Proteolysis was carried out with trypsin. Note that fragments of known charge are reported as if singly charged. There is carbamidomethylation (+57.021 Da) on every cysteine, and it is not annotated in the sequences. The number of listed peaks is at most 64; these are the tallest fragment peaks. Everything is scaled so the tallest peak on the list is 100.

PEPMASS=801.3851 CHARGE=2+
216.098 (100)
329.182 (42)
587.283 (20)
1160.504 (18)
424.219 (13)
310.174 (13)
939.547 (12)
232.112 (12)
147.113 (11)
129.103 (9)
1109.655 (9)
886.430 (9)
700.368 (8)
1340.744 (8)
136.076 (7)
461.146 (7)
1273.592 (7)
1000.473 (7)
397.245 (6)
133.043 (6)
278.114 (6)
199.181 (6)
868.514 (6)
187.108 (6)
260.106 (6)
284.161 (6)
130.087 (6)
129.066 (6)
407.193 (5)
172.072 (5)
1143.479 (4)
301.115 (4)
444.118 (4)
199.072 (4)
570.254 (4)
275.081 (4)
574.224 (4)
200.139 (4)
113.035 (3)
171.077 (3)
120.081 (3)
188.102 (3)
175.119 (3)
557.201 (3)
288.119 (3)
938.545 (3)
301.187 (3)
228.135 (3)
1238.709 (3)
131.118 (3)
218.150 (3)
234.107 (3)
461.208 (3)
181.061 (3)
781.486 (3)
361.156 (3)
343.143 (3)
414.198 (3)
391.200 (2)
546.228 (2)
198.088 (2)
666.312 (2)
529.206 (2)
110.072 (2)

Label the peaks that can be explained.
129.103: y1-H2O, 130.087: y1-NH3, 133.043: imm(C(cam)), 136.076: imm(Y), 147.113: y1, 172.072: int NG, 188.102: a2, 198.088: b2-H2O, 199.072: b2-NH3, 200.139: int NL-CO, 216.098: b2, 228.135: int NL, 275.081: int CN, 278.114: int YN, 301.115: int NGE, 301.187: a3, 310.174: y2, 329.182: b3, 391.200: int IYN, 407.193: y3-NH3, 414.198: int NGEI, 424.219: y3, 461.146: int CNGE, 570.254: y4-NH3, 587.283: y4, 700.368: y5, 886.430: y7, 1000.473: y8, 1143.479: y9-NH3, 1160.504: y9, 1273.592: y10

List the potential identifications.
TNLICNGEIYNYK, 99%

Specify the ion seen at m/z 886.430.
mz=886.430; ion=y7; description=the last 7 residues (GEIYNYK), charge 1+